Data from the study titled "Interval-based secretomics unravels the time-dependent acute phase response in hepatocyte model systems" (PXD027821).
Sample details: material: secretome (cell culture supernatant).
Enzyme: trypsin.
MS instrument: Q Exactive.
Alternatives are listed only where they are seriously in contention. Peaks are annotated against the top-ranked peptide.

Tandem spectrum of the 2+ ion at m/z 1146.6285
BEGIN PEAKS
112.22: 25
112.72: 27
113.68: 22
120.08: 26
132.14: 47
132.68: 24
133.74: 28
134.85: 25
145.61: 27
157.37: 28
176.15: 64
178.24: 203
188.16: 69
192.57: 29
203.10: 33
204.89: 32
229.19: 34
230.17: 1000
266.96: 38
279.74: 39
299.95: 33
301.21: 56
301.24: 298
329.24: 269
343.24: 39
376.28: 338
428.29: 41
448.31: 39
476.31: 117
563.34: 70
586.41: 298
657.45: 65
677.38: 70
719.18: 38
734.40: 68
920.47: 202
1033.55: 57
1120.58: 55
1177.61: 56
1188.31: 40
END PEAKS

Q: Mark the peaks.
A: 376.28 [y1 +K(+229.16)], 586.41 [y3 +PL], 657.45 [y4 +A], 329.24 [b1 +(+229.16)-V], 476.31 [b2 +F], 563.34 [b3 +S], 677.38 [b4 +N], 734.40 [b5 +G], 920.47 [b7 +AD], 1033.55 [b8 +L], 1120.58 [b9 +S], 1177.61 [b10 +G], 301.24 [a1], 448.31 [a2], 230.17 [intact tag]

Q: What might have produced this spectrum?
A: (+229.16)-VFSNGADLSGVTEEAPLK(+229.16)
Confidence in the match: 99%

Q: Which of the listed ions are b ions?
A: b1, b2, b3, b4, b5, b7, b8, b9 and b10.

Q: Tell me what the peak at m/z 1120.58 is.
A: The peak at m/z 1120.58 comes from b9, that is, the first 9 residues (VFSNGADLS), charge 1+.

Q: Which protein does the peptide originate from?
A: Alpha-1-antitrypsin (SERPINA1, P01009), residues 335 to 352.

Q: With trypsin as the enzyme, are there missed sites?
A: It has none.